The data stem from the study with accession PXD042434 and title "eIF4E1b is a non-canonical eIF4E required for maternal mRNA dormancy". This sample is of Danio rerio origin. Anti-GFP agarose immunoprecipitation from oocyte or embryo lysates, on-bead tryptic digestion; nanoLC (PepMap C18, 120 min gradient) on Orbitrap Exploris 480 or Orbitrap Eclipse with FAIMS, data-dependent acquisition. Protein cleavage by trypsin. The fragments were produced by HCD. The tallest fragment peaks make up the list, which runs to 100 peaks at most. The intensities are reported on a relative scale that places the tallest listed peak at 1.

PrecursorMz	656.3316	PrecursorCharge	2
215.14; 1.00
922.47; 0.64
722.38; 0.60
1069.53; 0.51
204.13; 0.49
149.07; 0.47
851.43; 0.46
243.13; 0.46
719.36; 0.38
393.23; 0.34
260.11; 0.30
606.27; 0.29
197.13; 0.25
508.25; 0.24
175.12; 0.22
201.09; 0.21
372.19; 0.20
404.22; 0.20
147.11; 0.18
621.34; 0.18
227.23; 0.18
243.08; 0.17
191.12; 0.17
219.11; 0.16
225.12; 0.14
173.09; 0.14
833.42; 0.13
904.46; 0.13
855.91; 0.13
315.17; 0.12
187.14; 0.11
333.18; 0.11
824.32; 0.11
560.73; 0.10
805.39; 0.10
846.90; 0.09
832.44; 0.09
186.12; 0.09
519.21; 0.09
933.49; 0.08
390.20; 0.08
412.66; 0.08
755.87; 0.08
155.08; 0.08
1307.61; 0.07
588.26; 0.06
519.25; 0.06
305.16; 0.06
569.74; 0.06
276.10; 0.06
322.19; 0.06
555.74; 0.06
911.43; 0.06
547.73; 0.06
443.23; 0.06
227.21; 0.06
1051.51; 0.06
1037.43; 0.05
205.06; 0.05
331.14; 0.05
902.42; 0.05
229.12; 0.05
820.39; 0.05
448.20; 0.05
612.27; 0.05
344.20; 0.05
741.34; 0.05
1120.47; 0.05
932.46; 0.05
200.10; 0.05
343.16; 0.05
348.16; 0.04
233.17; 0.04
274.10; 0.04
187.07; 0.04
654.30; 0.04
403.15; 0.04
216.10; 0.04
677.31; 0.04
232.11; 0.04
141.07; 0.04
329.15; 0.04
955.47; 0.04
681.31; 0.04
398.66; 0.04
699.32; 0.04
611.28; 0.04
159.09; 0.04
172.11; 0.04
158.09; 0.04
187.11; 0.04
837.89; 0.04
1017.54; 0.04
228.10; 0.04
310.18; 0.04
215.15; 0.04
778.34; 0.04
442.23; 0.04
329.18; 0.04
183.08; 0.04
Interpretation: ELFAETIDAFR (confidence 99%)
Modified residues: none | Chemical formula: C60H90N14O19 | Mass error: -1.5 ppm | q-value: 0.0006 | Protein: Myosin-9a isoform X1 (myh9a, A0A8M2BD16) | Location: 322-332 | Measured neutral mass: 1310.649 Da | Order not shown by the fragments: E1-L2
Ion assignments: y1 at 175.12 | y2 at 322.19 | y3 at 393.23 | y4 at 508.25 | y5 at 621.34 | y6 at 722.38 | y7 at 851.43 | y8 at 922.47 | y9 at 1069.53 | b2 at 243.13 | b3 at 390.20 | y1-NH3 at 158.09 | y2-NH3 at 305.16 | y7-H2O at 833.42 | y8-H2O at 904.46 | y9-H2O at 1051.51 | b2-H2O at 225.12 | b3-H2O at 372.19 | b4-H2O at 443.23 | a2 at 215.14 | internal AE-CO at 173.09 | internal AE-H2O at 183.08 | internal DA at 187.07 | internal FA-CO at 191.12 | internal AE at 201.09 | internal FA at 219.11 | internal ID at 229.12 | internal FAE at 348.16
Likely co-fragmented peptide: M[Oxidation]QAELDNVNTLLSDAEGK (3+), giving y1 at 147.11 | y2 at 204.13 | b2 at 276.10 | y3 at 333.18 | y4 at 404.22 | y6 at 606.27 | y7 at 719.36 | y8 at 832.44 | y9 at 933.49